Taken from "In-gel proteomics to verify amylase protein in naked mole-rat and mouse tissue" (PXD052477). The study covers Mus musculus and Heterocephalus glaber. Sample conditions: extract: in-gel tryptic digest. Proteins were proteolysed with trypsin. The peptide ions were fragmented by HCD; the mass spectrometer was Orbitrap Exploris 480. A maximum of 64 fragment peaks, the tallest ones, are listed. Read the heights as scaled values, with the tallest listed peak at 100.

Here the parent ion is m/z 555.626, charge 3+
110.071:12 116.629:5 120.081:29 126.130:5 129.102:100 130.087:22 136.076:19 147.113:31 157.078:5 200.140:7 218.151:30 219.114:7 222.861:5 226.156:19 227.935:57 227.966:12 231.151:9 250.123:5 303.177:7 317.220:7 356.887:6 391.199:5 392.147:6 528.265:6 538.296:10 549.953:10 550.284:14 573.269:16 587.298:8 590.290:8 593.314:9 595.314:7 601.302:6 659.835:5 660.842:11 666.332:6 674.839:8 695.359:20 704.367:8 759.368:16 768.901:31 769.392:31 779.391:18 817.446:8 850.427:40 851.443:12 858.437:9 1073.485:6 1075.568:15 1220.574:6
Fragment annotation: imm F = 120.081 | y1-H2O = 129.102 | y1-NH3 = 130.087 | y1 = 147.113 | y2-H2O = 200.140 | y2 = 218.151 | internal FA = 219.114 | internal PK = 226.156 | y3 = 317.220 | internal DEF = 392.147 | b10-NH3²⁺ = 528.265 | y10²⁺ = 538.296 | prec-NH3³⁺ = 549.953 | prec-NH3³⁺ iso1 = 550.284 | b5-NH3 = 573.269 | b5 = 590.290 | y11²⁺ = 595.314 | b11²⁺ = 601.302 | y12²⁺ = 659.835 | b12²⁺ = 674.839 | y13²⁺ = 695.359 | y14²⁺ = 768.901 | y7 = 779.391 | y8 = 850.427 | y10 = 1075.568
Proposed peptide: KFAENPKAADEFVAK
Reliability: firm
Mods: none
Intensity explained: 63%
Bonds covered: 11 of 14
Measured neutral mass: 1663.856 Da